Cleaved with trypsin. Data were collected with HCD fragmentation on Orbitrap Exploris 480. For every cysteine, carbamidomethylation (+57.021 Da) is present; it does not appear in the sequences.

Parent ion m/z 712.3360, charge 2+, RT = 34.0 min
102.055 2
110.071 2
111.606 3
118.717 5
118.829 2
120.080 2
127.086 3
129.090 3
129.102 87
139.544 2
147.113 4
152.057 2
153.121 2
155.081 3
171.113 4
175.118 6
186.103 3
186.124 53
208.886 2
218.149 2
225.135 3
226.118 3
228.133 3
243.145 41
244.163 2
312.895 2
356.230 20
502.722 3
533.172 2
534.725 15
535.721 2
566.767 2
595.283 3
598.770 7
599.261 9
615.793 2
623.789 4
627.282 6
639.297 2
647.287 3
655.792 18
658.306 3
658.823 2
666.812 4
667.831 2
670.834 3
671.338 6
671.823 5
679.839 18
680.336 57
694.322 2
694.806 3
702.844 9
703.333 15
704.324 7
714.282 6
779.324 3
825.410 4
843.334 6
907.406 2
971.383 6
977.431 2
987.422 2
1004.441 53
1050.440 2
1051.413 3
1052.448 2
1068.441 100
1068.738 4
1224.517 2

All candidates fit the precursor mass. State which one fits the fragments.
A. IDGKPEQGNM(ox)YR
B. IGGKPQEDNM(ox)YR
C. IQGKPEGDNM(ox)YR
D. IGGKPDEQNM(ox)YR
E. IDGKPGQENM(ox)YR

Candidate B: IGGKPQEDNM(ox)YR.

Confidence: confident, 99%
Matched peaks: 175.118 = y1 | 599.261 = y4 | 714.282 = y5 | 843.334 = y6 | 971.383 = y7 | 1068.441 = y8 | 534.725 = y8²⁺ | 598.770 = y9²⁺ | 627.282 = y10²⁺ | 655.792 = y11²⁺ | 171.113 = b2 | 228.133 = b3 | 356.230 = b4 | 825.410 = b8 | 1004.441 = y8-CH4SO | 1050.440 = y8-H2O | 1051.413 = y8-NH3 | 502.722 = y8-CH4SO²⁺ | 595.283 = y10-CH4SO²⁺ | 623.789 = y11-CH4SO²⁺ | 647.287 = y11-NH3²⁺ | 680.336 = precursor-CH4SO²⁺ | 703.333 = precursor-H2O²⁺ | 243.145 = GGK internal | 102.055 = immonium E